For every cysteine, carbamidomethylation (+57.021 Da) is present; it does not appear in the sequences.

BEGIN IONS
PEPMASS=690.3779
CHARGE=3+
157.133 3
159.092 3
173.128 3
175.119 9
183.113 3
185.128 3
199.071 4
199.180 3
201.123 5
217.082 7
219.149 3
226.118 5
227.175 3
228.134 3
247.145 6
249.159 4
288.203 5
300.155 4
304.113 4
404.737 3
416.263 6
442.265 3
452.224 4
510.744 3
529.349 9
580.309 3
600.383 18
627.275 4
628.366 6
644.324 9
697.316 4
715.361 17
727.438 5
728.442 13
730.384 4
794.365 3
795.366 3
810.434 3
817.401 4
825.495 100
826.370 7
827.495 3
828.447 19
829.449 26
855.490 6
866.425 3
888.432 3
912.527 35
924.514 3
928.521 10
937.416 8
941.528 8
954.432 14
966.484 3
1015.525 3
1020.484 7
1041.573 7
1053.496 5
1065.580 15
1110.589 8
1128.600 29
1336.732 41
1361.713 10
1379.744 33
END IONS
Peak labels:
  175.119 y1 +R
  288.203 y2 +L
  416.263 y3 +Q
  529.349 y4 +L
  600.383 y5 +A
  728.442 y6 +Q
  825.495 y7 +P
  912.527 y8 +S
  1041.573 y9 +E
  1128.600 y10 +S
  185.128 b2 +AL
  442.265 b4 +KE
  715.361 b7 +ASD
  828.447 b8 +I
  941.528 b9 +I
  404.737 y7-NH3^2+
  1110.589 y10-H2O
  810.434 b8-H2O
  924.514 b9-NH3
  157.133 a2
  173.128 int IS-CO
  183.113 int IS-H2O
  199.071 int SE-H2O
  199.180 int II-CO
  201.123 int IS
  217.082 int SE
  226.118 int PQ
  227.175 int II
  304.113 int SES
Best match: ALKEASDIISESPQALQLR
Reliability: very strong
Chemical formula: C89H153N25O31
Explained intensity: 55%
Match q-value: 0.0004
Protein: Band 7 domain-containing protein (NEMVEDRAFT_v1g98373, A7RZ14)
Protein positions: 205-223
Organism: Nematostella vectensis
Measured neutral mass: 2068.112 Da

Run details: The biological source of the sample is Nematostella vectensis. The digestion used trypsin. Data acquired on Q Exactive. Fragments with a clear isotope pattern were recalculated as singly charged ions.